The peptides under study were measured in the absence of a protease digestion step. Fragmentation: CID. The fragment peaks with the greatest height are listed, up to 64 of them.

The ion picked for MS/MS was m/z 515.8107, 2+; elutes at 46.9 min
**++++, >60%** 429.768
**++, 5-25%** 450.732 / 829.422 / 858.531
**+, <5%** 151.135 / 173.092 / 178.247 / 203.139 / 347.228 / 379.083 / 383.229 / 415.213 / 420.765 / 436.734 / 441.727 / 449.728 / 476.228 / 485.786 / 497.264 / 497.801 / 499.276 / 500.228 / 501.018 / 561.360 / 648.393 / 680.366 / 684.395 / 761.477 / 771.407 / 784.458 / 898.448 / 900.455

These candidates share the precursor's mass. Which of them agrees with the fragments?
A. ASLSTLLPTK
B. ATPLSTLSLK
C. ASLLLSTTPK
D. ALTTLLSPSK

B (ATPLSTLSLK). Counting the matched b and y ions gives 0 for A, 9 for B, 0 for C and 0 for D.

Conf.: 0.99
Ion assignments: y3 347.228, y5 561.360, y6 648.393, y7 761.477, y8 858.531, y8 2+ 429.768, b2 173.092, b4 383.229, b7 684.395, y8-H2O 2+ 420.765